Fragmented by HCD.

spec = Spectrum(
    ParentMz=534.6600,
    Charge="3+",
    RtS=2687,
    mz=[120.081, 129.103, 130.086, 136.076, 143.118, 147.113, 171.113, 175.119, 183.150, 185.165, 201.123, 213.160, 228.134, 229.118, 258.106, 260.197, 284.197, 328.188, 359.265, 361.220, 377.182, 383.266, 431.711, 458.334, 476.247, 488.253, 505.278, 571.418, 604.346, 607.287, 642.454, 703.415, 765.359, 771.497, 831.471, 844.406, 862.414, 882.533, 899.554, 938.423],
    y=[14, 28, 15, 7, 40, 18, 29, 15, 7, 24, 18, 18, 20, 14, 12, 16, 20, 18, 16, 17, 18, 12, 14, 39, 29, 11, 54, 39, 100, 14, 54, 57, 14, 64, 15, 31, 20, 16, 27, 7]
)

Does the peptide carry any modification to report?
No.

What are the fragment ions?
- y1 +K, 147.113
- y2 +I, 260.197
- y3 +V, 359.265
- y4 +V, 458.334
- y5 +I, 571.418
- y6 +A, 642.454
- y7 +E, 771.497
- y8 +Q, 899.554
- b4, 505.278
- b5 +V, 604.346
- b6 +V, 703.415
- b7 +Q, 831.471
- y1-H2O, 129.103
- y1-NH3, 130.086
- y8-NH3, 882.533
- b4-NH3, 488.253
- internal IV-CO, 185.165
- internal IV, 213.160
- internal VQ, 228.134
- internal QE, 258.106
- internal AIV, 284.197
- internal VNY, 377.182
- internal AIVV, 383.266
- internal VNYV, 476.247
- immonium Y, 136.076

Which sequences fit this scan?
KVNYVVQEAIVVIK, probability 99%

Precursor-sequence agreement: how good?
Error +1.8 ppm vs. calculated m/z 534.6590.

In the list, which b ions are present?
b4, b5, b6 and b7.

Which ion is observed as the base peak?
The m/z 604.346 peak is b5, meaning the first 5 residues (KVNYV), charge 1+.